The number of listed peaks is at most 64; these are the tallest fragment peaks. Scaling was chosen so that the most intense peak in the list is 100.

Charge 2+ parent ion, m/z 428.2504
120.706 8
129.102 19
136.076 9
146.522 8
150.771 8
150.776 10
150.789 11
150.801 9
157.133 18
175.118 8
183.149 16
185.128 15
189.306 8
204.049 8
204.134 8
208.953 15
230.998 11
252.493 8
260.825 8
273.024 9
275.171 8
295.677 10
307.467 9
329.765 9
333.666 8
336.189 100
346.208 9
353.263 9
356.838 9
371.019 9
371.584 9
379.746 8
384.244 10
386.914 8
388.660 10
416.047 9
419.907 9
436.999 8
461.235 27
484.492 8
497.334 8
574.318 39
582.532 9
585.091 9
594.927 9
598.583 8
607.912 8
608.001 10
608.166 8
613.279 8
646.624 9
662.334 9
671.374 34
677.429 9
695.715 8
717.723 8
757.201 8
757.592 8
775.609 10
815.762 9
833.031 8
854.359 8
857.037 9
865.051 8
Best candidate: LAPLDAAGK (near certain)
Modified residues: none; Formula: C38H66N10O12; Calculated mass: 854.4862 Da; Share of listed intensity explained: 37%; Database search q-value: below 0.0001; Protein's organism: Chlamydomonas reinhardtii; Precursor neutral mass: 854.486 Da
Explained peaks:
y7 2+ 336.19
y6 574.32
y7 671.37
y5 461.24
y1-H2O 129.10
a2 157.13
b2 185.13
y4 346.21
y2 204.13
y3 275.17

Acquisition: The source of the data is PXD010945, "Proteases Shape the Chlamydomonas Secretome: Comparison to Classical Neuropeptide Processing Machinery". The origin of the sample is Chlamydomonas reinhardtii. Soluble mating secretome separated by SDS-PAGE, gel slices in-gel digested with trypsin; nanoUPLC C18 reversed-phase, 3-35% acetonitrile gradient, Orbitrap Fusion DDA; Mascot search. Sample conditions: material: soluble secretome of mating gametes; extract: SDS-PAGE gel slice, tryptic digest. The enzyme used for digestion was trypsin. Analysis was carried out on Orbitrap Fusion.